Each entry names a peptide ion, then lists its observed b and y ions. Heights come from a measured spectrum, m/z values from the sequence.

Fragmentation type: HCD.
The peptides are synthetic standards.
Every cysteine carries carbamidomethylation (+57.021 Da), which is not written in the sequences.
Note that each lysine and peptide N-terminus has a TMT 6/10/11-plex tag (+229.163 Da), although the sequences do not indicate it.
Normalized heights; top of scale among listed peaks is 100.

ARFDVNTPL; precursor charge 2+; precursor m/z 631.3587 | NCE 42
229.155/100 (y2)
301.207/4 (b1)
330.202/4 (y3)
360.206/80 (b4++)
409.740/5 (b5++)
444.245/4 (y4)
457.308/5 (b2)
466.761/27 (b6++)
517.285/4 (b7++)
543.314/1 (y5)
565.811/2 (b8++)
604.377/2 (b3)
719.404/20 (b4)
818.472/4 (b5)
932.515/10 (b6)
1033.563/2 (b7)

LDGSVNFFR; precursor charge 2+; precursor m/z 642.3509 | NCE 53
175.119/100 (y1)
322.187/14 (y2)
343.254/32 (b1)
458.281/49 (b2)
469.256/6 (y3)
515.303/28 (b3)
583.299/3 (y4)
602.335/58 (b4)
682.367/1 (y5)
701.403/10 (b5)
815.446/10 (b6)
826.421/10 (y7)
941.448/1 (y8)

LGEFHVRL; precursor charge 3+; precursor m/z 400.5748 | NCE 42
262.669/21 (y4++)
288.203/18 (y2)
343.254/48 (b1)
387.271/55 (y3)
400.276/100 (b2)
524.330/27 (y4)
529.318/67 (b3)
671.399/4 (y5)
676.387/7 (b4)
857.463/4 (y7)

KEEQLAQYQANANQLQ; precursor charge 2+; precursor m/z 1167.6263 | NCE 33
147.076/22 (y1)
260.160/20 (y2)
388.219/10 (y3)
502.262/8 (y4)
587.428/24 (b1)
716.471/19 (b2)
724.911/55 (b8++)
758.379/5 (y7)
788.940/100 (b9++)
824.459/85 (b10++)
845.513/22 (b3)
881.480/84 (b11++)
886.438/6 (y8)
916.999/61 (b12++)
973.572/40 (b4)
974.020/83 (b13++)
1038.050/87 (b14++)
1086.656/52 (b5)
1094.592/25 (b15++)
1157.693/57 (b6)
1285.752/68 (b7)
1448.815/26 (b8)
1576.874/22 (b9)
1647.911/8 (b10)

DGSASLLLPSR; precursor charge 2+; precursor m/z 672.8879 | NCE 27
175.119/61 (y1)
345.197/81 (b1)
359.204/77 (y3)
402.219/12 (b2)
472.288/19 (y4)
489.251/24 (b3)
560.288/23 (b4)
585.372/12 (y5)
647.320/24 (b5)
698.456/11 (y6)
760.404/64 (b6)
785.488/17 (y7)
856.525/15 (y8)
873.488/88 (b7)
943.557/11 (y9)
986.572/100 (b8)
1000.579/51 (y10)
1170.657/11 (b10)

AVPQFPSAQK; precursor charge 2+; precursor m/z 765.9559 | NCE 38
301.207/100 (b1)
376.276/17 (y1)
380.232/3 (y5++)
400.276/74 (b2)
453.766/2 (y6++)
497.328/1 (b3)
504.334/9 (y2)
566.322/1 (y8++)
575.371/7 (y3)
625.387/9 (b4)
662.403/4 (y4)
759.456/36 (y5)
772.456/5 (b5)
906.525/9 (y6)
1034.583/2 (y7)
1131.636/19 (y8)
1230.704/1 (y9)

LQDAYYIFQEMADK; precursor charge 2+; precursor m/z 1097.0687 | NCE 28
376.276/5 (y1)
586.340/4 (b3)
657.377/1 (b4)
693.380/1 (y4)
820.440/1 (b5)
983.504/2 (b6)
1096.588/14 (b7)
1097.550/100 (y7)
1373.697/1 (y9)
1607.798/2 (y11)

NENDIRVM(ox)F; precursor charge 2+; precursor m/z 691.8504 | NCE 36
166.086/3 (y1)
313.122/2 (y2)
344.213/6 (b1)
412.190/1 (y3)
473.256/7 (b2)
486.259/13 (b6++)
535.793/2 (b7++)
587.299/7 (b3)
609.311/2 (b8++)
681.375/17 (y5)
702.326/100 (b4)
815.410/9 (b5)

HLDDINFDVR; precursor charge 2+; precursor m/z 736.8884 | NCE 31
175.119/10 (y1)
274.187/100 (y2)
367.229/13 (b1)
469.251/5 (b6++)
480.313/7 (b2)
595.340/17 (b3)
600.298/9 (b8++)
710.367/22 (b4)
763.410/15 (y6)
823.451/4 (b5)
878.437/13 (y7)
937.494/5 (b6)
993.464/7 (y8)
1084.562/1 (b7)
1106.548/11 (y9)
1199.589/66 (b8)
1298.658/5 (b9)

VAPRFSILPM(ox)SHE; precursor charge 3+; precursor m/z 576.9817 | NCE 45
148.060/8 (y1)
285.119/48 (y2)
327.218/14 (b4++)
329.239/22 (b1)
372.151/13 (y3)
400.276/32 (b2)
444.269/27 (b6++)
500.811/50 (b7++)
557.353/100 (b8++)
605.879/47 (b9++)
616.240/3 (y5)
887.530/5 (b6)
1000.614/9 (b7)
1113.698/10 (b8)

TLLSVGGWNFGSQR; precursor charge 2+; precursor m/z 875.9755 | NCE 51
175.119/39 (y1)
303.178/6 (y2)
331.218/100 (b1)
390.210/3 (y3)
444.302/54 (b2)
447.231/5 (y4)
557.386/30 (b3)
594.299/3 (y5)
644.418/24 (b4)
708.342/1 (y6)
743.486/3 (b5)
800.508/7 (b6)
857.529/5 (b7)

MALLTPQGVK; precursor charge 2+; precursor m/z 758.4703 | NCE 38
361.211/57 (b1)
376.276/63 (y1)
379.242/5 (y5++)
429.766/1 (y6++)
432.248/84 (b2)
475.344/11 (y2)
532.366/35 (y3)
545.332/84 (b3)
658.416/56 (b4)
660.424/8 (y4)
757.477/100 (y5)
759.464/49 (b5)
858.525/25 (y6)
971.609/11 (y7)
984.575/3 (b7)
1041.596/3 (b8)
1084.693/5 (y8)
1140.665/3 (b9)
1155.730/6 (y9)

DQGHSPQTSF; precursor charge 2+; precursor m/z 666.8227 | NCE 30
166.086/2 (y1)
253.118/3 (y2)
345.197/8 (b1)
354.166/2 (y3)
377.688/14 (b5++)
426.214/6 (b6++)
473.256/3 (b2)
490.243/39 (b7++)
530.277/5 (b3)
540.767/14 (b8++)
579.277/22 (y5)
584.283/8 (b9++)
666.309/5 (y6)
667.336/100 (b4)
754.368/35 (b5)
979.479/2 (b7)